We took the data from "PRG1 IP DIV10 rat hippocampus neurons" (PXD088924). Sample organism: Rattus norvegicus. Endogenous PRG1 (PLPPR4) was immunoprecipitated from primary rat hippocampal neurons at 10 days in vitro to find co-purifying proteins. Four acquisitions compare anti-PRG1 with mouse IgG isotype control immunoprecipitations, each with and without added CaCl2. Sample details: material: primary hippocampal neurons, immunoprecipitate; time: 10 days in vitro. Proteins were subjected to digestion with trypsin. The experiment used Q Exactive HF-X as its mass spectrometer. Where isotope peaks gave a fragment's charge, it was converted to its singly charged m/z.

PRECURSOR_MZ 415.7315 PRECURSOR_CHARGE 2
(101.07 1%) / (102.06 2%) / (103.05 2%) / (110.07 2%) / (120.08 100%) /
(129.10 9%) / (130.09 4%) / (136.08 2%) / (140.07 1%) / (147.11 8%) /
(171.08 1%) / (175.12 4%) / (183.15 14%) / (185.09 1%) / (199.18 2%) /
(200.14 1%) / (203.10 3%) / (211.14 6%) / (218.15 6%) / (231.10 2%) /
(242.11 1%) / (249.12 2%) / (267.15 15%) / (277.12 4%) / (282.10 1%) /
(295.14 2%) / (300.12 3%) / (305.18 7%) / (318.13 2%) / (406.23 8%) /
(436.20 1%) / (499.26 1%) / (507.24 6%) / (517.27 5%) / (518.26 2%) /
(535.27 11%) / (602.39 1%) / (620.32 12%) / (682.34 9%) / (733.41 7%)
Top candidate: PLIATC(cam)R
ID confidence: 0.99
Alternative assignments: none in contention
Chemical formula: C35H63N11O10S
Theoretical neutral mass: 829.4480 Da
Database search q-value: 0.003
Protein: Thiosulfate sulfurtransferase (Tst, P24329)
Taxon: Rattus norvegicus
Precursor neutral mass: 829.448 Da
Termini: one end was not made by the enzyme
Residues whose order the peaks leave open: T5-C6
Identified fragments: y1 = 175.12 | a2 = 183.15 | b2 = 211.14 | y2-17 = 318.13 | y3 = 436.20 | y4 = 507.24 | y5 = 620.32 | y6 = 733.41